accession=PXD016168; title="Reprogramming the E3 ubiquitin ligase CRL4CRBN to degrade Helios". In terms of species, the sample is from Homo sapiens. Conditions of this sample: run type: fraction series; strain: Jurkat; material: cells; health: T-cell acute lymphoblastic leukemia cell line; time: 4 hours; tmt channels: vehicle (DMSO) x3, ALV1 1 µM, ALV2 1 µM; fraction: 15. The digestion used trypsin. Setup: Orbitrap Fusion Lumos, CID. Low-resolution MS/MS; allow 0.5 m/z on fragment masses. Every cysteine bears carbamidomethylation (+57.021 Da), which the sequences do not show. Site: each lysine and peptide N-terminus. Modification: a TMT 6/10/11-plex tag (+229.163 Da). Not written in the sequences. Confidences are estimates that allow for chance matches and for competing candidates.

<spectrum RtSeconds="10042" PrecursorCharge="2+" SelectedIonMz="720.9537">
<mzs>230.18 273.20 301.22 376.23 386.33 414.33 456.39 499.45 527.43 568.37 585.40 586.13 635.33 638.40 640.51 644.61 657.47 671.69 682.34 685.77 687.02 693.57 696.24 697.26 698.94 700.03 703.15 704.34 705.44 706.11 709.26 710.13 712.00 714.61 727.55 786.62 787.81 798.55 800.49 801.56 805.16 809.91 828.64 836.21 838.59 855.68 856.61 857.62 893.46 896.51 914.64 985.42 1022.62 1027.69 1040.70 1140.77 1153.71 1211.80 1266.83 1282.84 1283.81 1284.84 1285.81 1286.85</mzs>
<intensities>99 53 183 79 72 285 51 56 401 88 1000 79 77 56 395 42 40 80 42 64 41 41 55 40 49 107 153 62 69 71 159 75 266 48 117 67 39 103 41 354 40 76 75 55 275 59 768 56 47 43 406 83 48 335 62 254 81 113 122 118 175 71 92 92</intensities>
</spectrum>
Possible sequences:
- ALLLSEPSLLR | 99%
Molecular formula: C63[13C]4H118N15[15N]O18
Mass error: +1.0 ppm
Cleavages seen: 9 of 10
Precursor neutral mass: 1439.893 Da
Order taken from the database: P7-S8
Ions assigned: y5 (585.40), y6 (714.61), y7 (801.56), y8 (914.64), y9 (1027.69), y10 (1140.77), b1 (301.22), b2 (414.33), b3 (527.43), b4 (640.51), b5 (727.55), b6 (856.61), b8 (1040.70), b9 (1153.71), b10 (1266.83), y5-NH3 (568.37), y8-H2O (896.51), b6-H2O (838.59), b8-H2O (1022.62), a1 (273.20), a2 (386.33), a3 (499.45), a6 (828.64), precursor-H2O^2+ (712.00), b6 isotope (857.62)